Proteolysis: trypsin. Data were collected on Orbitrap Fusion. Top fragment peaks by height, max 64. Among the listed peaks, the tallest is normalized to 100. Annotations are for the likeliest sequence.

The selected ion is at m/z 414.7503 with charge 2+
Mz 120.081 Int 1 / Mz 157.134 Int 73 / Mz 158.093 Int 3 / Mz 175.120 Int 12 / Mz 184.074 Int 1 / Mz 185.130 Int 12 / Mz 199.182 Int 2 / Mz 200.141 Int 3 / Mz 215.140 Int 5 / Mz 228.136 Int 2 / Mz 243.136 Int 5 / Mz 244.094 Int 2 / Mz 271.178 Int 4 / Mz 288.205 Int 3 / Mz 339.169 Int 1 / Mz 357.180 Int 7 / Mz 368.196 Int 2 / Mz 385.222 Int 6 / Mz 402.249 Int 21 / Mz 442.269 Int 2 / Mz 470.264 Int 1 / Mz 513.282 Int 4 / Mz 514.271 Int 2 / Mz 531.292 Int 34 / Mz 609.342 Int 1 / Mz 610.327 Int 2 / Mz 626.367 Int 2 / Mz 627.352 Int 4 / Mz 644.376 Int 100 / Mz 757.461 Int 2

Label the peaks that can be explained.
y1 +R: 175.12
y2 +L: 288.21
y3 +N: 402.25
y4 +E: 531.29
y5 +L: 644.38
y6 +I: 757.46
b2 +AI: 185.13
y1-NH3: 158.09
y2-NH3: 271.18
y3-NH3: 385.22
y4-H2O: 513.28
y5-H2O: 626.37
y5-NH3: 627.35
a2: 157.13
int. NL-CO: 200.14
int. LE-CO: 215.14
int. NL: 228.14
int. LE: 243.14
int. EN: 244.09
int. LEN-H2O: 339.17
int. LEN: 357.18
int. ILEN: 470.26

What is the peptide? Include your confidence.
  AILENLR, probability 98%

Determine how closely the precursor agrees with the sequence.
The m/z calculates to 414.7505, so the error is -0.5 ppm.

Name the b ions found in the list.
b2.

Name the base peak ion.
The peak at m/z 644.376 is assigned to y5, which represents the last 5 residues (LENLR), charge 1+.

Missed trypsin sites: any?
No missed sites.